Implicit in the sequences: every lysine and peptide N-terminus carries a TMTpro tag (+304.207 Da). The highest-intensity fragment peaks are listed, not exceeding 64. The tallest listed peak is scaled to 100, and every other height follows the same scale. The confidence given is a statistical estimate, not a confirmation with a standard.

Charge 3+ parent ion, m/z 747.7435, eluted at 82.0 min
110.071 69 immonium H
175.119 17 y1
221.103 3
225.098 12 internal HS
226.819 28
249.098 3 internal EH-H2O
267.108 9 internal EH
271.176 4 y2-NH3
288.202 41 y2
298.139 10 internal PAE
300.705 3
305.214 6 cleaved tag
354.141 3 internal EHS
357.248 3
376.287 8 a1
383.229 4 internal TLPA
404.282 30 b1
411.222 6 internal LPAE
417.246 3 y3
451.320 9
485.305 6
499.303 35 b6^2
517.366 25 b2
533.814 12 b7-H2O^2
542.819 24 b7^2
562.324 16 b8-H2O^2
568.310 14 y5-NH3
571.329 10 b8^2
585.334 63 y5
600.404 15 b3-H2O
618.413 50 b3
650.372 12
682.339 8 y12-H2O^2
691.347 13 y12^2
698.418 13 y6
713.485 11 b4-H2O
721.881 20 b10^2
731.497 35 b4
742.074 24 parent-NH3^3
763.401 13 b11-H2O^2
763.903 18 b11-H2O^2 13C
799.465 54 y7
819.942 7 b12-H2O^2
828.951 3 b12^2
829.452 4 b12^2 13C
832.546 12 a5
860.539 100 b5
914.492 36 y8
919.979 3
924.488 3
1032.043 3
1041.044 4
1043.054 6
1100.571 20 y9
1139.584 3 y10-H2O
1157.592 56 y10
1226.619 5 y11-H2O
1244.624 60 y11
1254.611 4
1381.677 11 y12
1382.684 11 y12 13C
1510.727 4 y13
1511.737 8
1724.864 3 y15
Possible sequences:
1. VLTLEHSGWDTLPAEIR: 99%
Elemental formula: C95[13C]7H162N24[15N]2O30
Theoretical neutral mass: 2240.2126 Da
Precursor error: -1.7 ppm
Intensity explained: 92%
Cleavages seen: 15 of 16
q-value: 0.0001
Protein: Activator of Hsp90 ATPase homologue 1/2-like C-terminal domain-containing protein (Bd1784, Q6MM60)
Residues: 102-118
Taxon: Bdellovibrio bacteriovorus

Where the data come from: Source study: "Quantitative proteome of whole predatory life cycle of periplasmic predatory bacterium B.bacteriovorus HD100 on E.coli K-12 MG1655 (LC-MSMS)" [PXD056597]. Sample source (organism): Bdellovibrio bacteriovorus HD100. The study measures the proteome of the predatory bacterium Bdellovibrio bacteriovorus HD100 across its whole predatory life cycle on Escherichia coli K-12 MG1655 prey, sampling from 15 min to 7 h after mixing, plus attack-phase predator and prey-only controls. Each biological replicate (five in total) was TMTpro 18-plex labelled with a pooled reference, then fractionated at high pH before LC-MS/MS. Digest: trypsin. MS instrument: Orbitrap Fusion Lumos.